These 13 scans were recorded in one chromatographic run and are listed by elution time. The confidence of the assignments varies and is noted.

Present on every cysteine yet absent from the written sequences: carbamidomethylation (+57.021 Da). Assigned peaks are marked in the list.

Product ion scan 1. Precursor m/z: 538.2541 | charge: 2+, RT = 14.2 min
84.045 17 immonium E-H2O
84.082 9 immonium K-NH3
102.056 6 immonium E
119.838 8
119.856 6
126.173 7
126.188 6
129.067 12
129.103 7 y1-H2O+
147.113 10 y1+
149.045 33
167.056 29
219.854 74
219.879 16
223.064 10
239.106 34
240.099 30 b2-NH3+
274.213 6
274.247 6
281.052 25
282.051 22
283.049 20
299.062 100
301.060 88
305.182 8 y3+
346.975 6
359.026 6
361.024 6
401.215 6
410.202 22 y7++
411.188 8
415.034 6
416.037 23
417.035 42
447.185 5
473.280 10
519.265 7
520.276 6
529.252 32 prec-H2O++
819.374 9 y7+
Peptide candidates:
  QQEQEQGTK - 30%
Measured neutral mass: 1074.494 Da

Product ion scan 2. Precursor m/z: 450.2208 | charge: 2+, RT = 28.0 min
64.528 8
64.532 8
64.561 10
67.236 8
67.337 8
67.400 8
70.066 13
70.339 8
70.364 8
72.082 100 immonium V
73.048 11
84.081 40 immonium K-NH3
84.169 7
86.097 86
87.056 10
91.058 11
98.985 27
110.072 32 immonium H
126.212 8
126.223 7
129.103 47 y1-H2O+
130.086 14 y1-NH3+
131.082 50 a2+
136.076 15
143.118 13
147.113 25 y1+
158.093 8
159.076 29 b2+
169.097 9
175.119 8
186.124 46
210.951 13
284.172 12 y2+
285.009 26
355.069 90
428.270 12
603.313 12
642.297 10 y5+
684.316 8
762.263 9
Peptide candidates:
  SAVGWDHK - 65%
Measured neutral mass: 898.427 Da

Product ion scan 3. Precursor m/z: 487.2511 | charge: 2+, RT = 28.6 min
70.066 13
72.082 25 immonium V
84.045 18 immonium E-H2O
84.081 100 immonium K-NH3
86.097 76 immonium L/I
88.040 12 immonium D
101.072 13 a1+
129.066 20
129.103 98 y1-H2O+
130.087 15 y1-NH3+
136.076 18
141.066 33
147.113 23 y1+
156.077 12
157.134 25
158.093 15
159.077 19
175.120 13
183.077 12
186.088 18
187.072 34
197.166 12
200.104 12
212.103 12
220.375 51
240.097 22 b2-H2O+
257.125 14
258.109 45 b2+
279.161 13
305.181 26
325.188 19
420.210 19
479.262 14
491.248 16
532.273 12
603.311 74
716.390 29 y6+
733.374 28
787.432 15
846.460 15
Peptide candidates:
  QEVDNQIK - 25%
  QALEDLER - 10%
Measured neutral mass: 972.488 Da
Probably mixed in: ANAIANAAEK [z=2] - b2+ 186.09, b3+ 257.13, y5+ 532.27, y6+ 603.31, y8+ 787.43

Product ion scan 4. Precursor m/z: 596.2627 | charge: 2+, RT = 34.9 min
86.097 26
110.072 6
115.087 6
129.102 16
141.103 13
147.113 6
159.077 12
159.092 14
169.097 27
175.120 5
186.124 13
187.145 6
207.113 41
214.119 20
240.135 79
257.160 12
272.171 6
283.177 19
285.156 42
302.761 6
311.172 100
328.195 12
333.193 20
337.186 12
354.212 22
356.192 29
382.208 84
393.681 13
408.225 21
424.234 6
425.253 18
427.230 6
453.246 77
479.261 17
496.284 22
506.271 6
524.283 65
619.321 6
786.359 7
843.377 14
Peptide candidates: none found
Measured neutral mass: 1190.511 Da

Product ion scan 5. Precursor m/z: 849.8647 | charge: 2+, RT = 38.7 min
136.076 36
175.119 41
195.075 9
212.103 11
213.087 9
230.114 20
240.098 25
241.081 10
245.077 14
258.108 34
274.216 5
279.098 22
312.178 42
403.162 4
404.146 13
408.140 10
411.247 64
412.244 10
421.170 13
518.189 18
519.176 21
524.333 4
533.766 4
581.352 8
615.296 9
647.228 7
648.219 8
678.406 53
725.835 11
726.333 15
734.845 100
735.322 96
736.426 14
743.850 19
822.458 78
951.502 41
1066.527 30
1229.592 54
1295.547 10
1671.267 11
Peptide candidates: none found
Measured neutral mass: 1697.715 Da

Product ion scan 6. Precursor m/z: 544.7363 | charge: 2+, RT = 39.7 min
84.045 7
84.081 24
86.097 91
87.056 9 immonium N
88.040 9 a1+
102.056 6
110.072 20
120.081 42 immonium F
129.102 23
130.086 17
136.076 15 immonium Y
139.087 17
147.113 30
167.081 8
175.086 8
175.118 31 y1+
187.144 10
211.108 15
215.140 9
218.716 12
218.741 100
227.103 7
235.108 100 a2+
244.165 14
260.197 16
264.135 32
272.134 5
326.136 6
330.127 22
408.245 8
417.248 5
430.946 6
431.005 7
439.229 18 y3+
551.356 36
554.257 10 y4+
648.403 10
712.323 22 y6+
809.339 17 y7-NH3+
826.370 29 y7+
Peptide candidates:
  DFNGTDYTR - 85%
Modifications: none | Elemental formula: C46H65N13O18 | Mass error: +0.9 ppm | Measured neutral mass: 1087.458 Da | Stretches of unproven order: D1-F2, G4-T5, Y7-T8

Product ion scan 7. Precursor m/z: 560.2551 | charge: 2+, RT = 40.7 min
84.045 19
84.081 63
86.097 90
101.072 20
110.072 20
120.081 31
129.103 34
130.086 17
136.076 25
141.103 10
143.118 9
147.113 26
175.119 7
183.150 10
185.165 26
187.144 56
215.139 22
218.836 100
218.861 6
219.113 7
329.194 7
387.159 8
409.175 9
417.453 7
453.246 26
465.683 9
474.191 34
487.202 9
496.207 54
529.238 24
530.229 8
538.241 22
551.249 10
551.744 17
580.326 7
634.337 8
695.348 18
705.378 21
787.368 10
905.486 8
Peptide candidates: no peptide assigned
Measured neutral mass: 1118.496 Da

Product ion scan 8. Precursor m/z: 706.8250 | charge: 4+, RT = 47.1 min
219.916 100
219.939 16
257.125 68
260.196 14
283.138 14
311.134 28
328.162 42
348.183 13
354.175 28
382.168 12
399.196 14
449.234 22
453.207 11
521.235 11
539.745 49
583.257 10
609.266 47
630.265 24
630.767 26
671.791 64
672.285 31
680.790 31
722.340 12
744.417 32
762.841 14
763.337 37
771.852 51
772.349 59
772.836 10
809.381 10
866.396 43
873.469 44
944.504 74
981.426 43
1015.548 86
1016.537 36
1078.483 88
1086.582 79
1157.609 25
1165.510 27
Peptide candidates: not identified
Measured neutral mass: 2823.271 Da

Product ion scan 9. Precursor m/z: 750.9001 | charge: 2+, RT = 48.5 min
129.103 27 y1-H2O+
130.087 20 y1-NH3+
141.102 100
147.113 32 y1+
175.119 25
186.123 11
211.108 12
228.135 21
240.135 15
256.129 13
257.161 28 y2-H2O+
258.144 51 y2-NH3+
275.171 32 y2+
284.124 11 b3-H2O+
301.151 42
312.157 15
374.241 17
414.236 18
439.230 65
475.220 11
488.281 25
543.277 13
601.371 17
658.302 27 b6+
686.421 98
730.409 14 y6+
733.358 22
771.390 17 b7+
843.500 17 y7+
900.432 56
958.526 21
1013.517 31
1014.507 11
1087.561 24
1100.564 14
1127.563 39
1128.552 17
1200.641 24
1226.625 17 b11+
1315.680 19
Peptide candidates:
  TAENIELVENLQK - 75%
Measured neutral mass: 1499.786 Da

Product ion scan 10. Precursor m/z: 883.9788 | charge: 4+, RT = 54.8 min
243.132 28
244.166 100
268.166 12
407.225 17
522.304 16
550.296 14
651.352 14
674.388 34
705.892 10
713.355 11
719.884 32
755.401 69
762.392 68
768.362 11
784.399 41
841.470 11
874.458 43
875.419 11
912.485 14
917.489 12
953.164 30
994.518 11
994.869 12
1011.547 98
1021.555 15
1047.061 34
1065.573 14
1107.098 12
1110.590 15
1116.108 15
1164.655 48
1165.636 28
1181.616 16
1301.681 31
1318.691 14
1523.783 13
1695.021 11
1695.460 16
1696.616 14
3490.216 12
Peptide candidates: unknown
Measured neutral mass: 3531.886 Da

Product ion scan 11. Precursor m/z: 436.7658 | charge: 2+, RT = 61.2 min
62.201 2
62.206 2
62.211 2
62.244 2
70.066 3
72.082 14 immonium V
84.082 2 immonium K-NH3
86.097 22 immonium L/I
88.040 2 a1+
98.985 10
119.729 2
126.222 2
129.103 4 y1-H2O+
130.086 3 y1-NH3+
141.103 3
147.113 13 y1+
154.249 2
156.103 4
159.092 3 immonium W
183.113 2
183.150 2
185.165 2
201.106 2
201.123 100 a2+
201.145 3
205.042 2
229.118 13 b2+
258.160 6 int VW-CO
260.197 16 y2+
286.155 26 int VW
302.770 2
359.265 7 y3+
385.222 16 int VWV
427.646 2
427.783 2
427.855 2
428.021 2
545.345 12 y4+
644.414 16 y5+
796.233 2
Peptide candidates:
  DIVWVIK - 85%
Modifications: none | Elemental formula: C43H69N9O10 | Mass error: +0.4 ppm | Measured neutral mass: 871.517 Da | Stretches of unproven order: D1-I2

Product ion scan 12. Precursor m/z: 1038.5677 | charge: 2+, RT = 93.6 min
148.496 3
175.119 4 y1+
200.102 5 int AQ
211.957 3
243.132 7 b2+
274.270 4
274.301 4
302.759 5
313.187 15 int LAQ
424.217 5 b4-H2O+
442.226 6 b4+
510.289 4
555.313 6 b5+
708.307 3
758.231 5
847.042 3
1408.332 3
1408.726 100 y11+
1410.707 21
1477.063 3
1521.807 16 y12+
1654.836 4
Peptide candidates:
  ELAQLLPMEENFLLLFR - 90%
Modifications: none | Elemental formula: C97H154N22O26S | Mass error: +4.0 ppm | Measured neutral mass: 2075.121 Da | Stretches of unproven order: E1-L2, A3-Q4, P7-F16

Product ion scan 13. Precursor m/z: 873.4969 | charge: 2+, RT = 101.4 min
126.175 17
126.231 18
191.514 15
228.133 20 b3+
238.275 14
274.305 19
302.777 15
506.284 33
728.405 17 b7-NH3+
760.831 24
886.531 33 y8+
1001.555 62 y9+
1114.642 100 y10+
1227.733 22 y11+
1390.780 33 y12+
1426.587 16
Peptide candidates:
  AGVQYIIDSVVEALLR - 90%
Modifications: none | Elemental formula: C79H132N20O24 | Mass error: +4.0 ppm | Measured neutral mass: 1744.979 Da | Stretches of unproven order: A1-V3, S9-R16

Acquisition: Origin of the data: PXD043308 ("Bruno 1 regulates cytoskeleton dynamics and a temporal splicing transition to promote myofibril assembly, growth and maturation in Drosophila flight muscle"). Biological source: Drosophila melanogaster. Sample details: material: flight muscle. Digestion: trypsin. The instrument in this experiment was Q Exactive HF; ions were fragmented by HCD.